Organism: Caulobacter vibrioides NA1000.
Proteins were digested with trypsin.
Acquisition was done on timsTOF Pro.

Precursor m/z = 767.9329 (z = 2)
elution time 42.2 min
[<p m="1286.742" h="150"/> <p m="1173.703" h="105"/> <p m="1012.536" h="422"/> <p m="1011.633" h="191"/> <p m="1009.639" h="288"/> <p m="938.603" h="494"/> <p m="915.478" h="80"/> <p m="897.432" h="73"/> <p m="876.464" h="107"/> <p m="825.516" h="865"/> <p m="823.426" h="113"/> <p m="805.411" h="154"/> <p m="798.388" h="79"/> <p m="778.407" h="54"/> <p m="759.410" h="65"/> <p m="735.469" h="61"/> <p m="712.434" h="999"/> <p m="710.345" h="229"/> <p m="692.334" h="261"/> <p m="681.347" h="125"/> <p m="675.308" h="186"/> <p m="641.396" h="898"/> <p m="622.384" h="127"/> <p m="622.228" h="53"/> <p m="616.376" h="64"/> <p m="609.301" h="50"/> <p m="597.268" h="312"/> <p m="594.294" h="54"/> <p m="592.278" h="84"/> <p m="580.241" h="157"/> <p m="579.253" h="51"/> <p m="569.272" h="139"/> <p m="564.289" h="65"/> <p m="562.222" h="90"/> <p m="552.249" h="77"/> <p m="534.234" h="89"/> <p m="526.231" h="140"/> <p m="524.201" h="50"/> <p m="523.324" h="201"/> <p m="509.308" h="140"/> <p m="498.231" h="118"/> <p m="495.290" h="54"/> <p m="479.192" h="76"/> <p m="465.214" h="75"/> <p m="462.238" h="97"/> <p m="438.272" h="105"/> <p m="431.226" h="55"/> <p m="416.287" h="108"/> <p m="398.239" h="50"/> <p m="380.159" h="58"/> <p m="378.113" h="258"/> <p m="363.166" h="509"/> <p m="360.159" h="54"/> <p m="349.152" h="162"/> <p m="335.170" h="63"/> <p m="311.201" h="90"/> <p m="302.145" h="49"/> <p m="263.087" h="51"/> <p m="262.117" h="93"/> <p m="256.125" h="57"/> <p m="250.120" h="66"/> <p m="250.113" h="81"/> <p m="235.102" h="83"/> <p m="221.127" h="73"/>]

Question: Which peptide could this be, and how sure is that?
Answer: TFNYALLAPQIVGK 99%

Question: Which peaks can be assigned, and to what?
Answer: y7 = 712.43, y6 = 641.40, y8 = 825.52, b3 = 363.17, y9 = 938.60, b5 = 597.27, y10 = 1009.64, b6-H2O = 692.33, b6 = 710.35, int NYA = 349.15, b5-NH3 = 580.24, y12 = 1286.74, b4 = 526.23, a5 = 569.27, a4 = 498.23, b7 = 823.43, y4 = 416.29, b8-H2O = 876.46, int PQIV = 438.27, int FN = 262.12, a2 = 221.13, a3 = 335.17, int PQIVG = 495.29, b5-H2O = 579.25, int QIVG = 398.24

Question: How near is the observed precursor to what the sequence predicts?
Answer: Error in ppm: -2.8 (calculated m/z 767.9350).

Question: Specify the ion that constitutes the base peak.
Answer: The signal at m/z 712.434 is annotated y7: the last 7 residues (APQIVGK), charge 1+.

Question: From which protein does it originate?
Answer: N-acetyl-glucosamine/N-acetyl-chitin oligosaccharide outer membrane transporter nagA (nagA, A0A0H3C6W8), residues 130 to 143.

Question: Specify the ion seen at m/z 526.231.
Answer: At m/z 526.231 the ion is b4, which denotes the first 4 residues (TFNY), charge 1+.